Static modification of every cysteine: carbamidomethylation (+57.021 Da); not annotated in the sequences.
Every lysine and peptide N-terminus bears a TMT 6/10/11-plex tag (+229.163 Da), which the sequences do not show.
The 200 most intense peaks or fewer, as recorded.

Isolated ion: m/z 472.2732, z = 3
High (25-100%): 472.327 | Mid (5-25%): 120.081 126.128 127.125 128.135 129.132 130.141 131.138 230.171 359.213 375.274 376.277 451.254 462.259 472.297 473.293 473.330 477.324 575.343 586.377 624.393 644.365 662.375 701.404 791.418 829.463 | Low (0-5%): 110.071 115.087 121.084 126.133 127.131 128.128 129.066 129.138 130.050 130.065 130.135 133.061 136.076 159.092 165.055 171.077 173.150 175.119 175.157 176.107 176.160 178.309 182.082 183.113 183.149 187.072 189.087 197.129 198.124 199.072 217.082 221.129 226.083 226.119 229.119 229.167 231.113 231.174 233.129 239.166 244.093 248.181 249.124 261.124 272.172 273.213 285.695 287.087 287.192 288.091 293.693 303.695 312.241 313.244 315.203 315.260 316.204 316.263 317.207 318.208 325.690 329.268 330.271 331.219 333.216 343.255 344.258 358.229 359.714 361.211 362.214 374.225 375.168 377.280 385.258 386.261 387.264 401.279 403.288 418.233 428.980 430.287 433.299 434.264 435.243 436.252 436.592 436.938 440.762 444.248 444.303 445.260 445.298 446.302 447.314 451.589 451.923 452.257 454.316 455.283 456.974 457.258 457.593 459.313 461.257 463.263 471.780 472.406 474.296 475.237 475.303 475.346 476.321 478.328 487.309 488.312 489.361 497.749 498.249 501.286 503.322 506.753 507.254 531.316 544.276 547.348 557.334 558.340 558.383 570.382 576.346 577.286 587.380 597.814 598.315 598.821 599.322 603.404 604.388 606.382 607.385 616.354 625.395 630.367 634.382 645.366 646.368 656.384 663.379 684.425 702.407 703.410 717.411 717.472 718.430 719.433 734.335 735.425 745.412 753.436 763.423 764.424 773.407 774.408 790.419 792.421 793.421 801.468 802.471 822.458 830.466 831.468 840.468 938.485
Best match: MTLSEFTK
How sure: firm, 99%
Runners-up: none
Mods: only the fixed ones
Formula: C58[13C]8H109N11[15N]2O18S
Matched intensity: 39%
Cleavages seen: 7 of 7
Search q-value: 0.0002
Measured neutral mass: 1413.798 Da
Residues whose order the peaks leave open: none
Fragment ions: 120.081 is immonium F, 121.084 is immonium F+i, 126.128 is tag reporter, 126.133 is tag reporter, 127.125 is tag reporter, 127.131 is tag reporter, 128.128 is tag reporter, 128.135 is tag reporter, 129.132 is tag reporter, 129.138 is tag reporter, 130.135 is tag reporter, 130.141 is tag reporter, 131.138 is tag reporter, 189.087 is internal SE-CO, 199.072 is internal SE-H2O, 217.082 is internal SE, 221.129 is internal FT-CO, 230.171 is intact tag, 231.113 is internal FT-H2O, 231.174 is intact tag+i, 239.166 is y2(2+), 249.124 is internal FT, 303.695 is y3-H2O(2+), 333.216 is a1, 361.211 is b1, 362.214 is b1+i, 376.277 is y1, 377.280 is y1+i, 434.264 is a2, 444.248 is b2-H2O, 459.313 is y2-H2O, 462.259 is b2, 463.263 is b2+i, 477.324 is y2, 478.328 is y2+i, 547.348 is a3, 557.334 is b3-H2O, 558.340 is b3-H2O+i, 575.343 is b3, 576.346 is b3+i, 606.382 is y3-H2O, 607.385 is y3-H2O+i, 624.393 is y3, 625.395 is y3+i, 634.382 is a4, 644.365 is b4-H2O, 645.366 is b4-H2O+i, 646.368 is b4-H2O+2i, 662.375 is b4, 663.379 is b4+i, 735.425 is y4-H2O, 753.436 is y4, 763.423 is a5, 764.424 is a5+i, 773.407 is b5-H2O, 774.408 is b5-H2O+i, 791.418 is b5, 792.421 is b5+i, 793.421 is b5+2i, 822.458 is y5-H2O, 840.468 is y5, 938.485 is b6

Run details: Biological source: Arabidopsis thaliana. Experimental condition: strain: Col-4; material: seedlings; genotype: wild type; medium: half-strength Murashige and Skoog, 1% sucrose, agar; fraction: 5. enzyme=trypsin. Mass spectrometer: Orbitrap Fusion Lumos. Fragmentation method: HCD.